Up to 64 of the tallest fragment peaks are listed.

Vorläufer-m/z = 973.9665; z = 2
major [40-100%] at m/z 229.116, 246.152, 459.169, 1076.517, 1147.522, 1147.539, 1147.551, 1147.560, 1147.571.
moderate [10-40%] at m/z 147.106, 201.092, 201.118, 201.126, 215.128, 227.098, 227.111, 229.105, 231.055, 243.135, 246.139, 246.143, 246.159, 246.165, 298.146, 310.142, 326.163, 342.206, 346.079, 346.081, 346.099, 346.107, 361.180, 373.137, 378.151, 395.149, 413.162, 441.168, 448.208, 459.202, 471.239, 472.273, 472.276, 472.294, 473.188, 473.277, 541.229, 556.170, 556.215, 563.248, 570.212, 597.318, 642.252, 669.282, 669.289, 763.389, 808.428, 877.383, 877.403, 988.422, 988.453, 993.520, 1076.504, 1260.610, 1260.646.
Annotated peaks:
246.159: y2 +AR
361.180: y3 +D
448.208: y4 +S
563.248: y5 +D
877.403: y8 +NSL
1076.504: y10 +AQ
1147.539: y11 +A
1260.610: y12 +I
229.116: b2 +EV
459.169: b4 +DD
988.422: y9-NH3
441.168: b4-H2O
669.282: b6-H2O
201.126: a2
ID: EVDDDLIAAQNSLDSDAR
Probability: 99%
Could also be: n/a
Share of listed intensity explained: 26%
Protein's organism: Chlamydomonas reinhardtii
Stretches of unproven order: E1-V2, D5-L6, A9-Q10, N11-L13, A17-R18

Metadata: Sampled organism(s): Chlamydomonas reinhardtii. The enzyme used for digestion was trypsin. MS instrument: TripleTOF 5600.